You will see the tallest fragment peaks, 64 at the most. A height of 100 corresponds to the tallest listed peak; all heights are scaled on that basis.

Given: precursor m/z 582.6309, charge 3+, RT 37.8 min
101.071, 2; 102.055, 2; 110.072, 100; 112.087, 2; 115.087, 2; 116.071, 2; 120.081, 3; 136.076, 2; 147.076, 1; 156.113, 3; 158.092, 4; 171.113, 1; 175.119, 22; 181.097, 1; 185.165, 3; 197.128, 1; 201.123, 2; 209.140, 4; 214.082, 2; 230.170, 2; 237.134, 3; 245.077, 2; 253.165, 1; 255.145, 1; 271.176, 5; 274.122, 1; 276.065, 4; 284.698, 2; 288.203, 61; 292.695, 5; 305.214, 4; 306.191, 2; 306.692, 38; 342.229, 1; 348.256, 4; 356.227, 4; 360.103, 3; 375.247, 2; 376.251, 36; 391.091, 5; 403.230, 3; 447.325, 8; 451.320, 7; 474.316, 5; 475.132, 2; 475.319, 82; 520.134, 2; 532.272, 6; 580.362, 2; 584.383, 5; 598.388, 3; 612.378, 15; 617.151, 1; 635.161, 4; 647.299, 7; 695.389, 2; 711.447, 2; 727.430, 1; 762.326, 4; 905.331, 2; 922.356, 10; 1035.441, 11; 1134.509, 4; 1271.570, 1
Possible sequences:
#1 [+304.2071]-AVHVIC[+57.0215]DDEDIR - 0.99
Modified residues: a TMTpro tag on the N-terminus and carbamidomethylation on C6
Precursor mass error: -1.7 ppm
Intensity explained: 87%
Bonds covered: 11 of 11
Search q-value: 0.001
Observed mass: 1744.871 Da
Residues the ladder does not order: none
Assignments:
m/z 102.055: imm. E
m/z 110.072: imm. H
m/z 112.087: imm. R-17
m/z 158.092: y1-17
m/z 175.119: y1
m/z 209.140: VH-28 internal
m/z 237.134: VH internal
m/z 245.077: DE internal
m/z 271.176: y2-17
m/z 274.122: IC[+57.0215] internal
m/z 276.065: C[+57.0215]D internal
m/z 288.203: y2
m/z 305.214: tag ion
m/z 306.692: b3^2
m/z 348.256: a1
m/z 356.227: b4^2
m/z 360.103: DDE internal
m/z 376.251: b1
m/z 391.091: C[+57.0215]DD internal
m/z 403.230: y3
m/z 447.325: a2
m/z 475.132: DDED internal
m/z 475.319: b2
m/z 520.134: C[+57.0215]DDE internal
m/z 532.272: y4
m/z 584.383: a3
m/z 612.378: b3
m/z 647.299: y5
m/z 711.447: b4
m/z 762.326: y6
m/z 905.331: y7-17
m/z 922.356: y7
m/z 1035.441: y8
m/z 1134.509: y9
m/z 1271.570: y10

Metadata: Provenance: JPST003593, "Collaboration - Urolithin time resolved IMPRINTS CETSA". Material from Homo sapiens was analysed. Sample details: strain: HEK293; material: cells; fraction: 2. Digestion was done with trypsin. Mass spectrometer: Q Exactive. Fragmentation method: HCD.